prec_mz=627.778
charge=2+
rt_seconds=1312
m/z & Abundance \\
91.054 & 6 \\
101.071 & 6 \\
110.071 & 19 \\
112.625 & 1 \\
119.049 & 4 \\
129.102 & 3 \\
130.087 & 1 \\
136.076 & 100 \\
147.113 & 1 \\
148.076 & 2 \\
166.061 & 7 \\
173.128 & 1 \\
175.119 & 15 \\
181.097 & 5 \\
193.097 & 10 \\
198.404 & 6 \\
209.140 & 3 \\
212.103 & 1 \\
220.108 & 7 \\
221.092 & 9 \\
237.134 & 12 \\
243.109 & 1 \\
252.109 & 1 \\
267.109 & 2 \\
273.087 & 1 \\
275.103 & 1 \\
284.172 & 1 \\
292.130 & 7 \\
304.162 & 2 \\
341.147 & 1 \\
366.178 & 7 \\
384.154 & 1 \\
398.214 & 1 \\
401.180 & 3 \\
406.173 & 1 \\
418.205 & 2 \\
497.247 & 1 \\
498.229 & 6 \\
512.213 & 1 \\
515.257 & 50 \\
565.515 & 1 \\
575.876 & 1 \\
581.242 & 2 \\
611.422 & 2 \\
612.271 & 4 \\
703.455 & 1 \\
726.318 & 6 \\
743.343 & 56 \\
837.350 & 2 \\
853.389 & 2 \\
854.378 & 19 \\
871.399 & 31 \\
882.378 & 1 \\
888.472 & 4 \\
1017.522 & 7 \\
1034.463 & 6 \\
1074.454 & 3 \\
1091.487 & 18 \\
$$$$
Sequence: YGYQNNPNER
Conf.: 99%
Mods: none | Chemical formula: C53H75N17O19 | Monoisotopic mass: 1253.5425 Da | Share of listed intensity explained: 76% | Bonds covered: 8 of 9 | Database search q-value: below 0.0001 | From protein: Essential myosin light chain (Q26572) | Organism: Schistosoma mansoni | Measured neutral mass: 1253.541 Da | Order not shown by the fragments: none
Fragment assignments: 175.119 [y1 +R], 304.162 [y2 +E], 418.205 [y3 +N], 515.257 [y4 +P], 743.343 [y6 +NN], 871.399 [y7 +Q], 1034.463 [y8 +Y], 1091.487 [y9 +G], 221.092 [b2 +YG], 384.154 [b3 +Y], 512.213 [b4 +Q], 837.350 [b7 +NNP], 401.180 [y3-NH3], 497.247 [y4-H2O], 498.229 [y4-NH3], 612.271 [y5-NH3], 726.318 [y6-NH3], 853.389 [y7-H2O], 854.378 [y7-NH3], 1074.454 [y9-NH3], 193.097 [a2], 212.103 [internal-NP], 243.109 [internal-QN], 292.130 [internal-YQ], 341.147 [internal-PNE], 406.173 [internal-YQN], 101.071 [imm. Q], 136.076 [imm. Y]

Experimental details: This sample is of Schistosoma mansoni origin. Experimental condition: material: esophageal fragment; time: adult, 45 days after mouse infection. Cleavage enzyme: trypsin.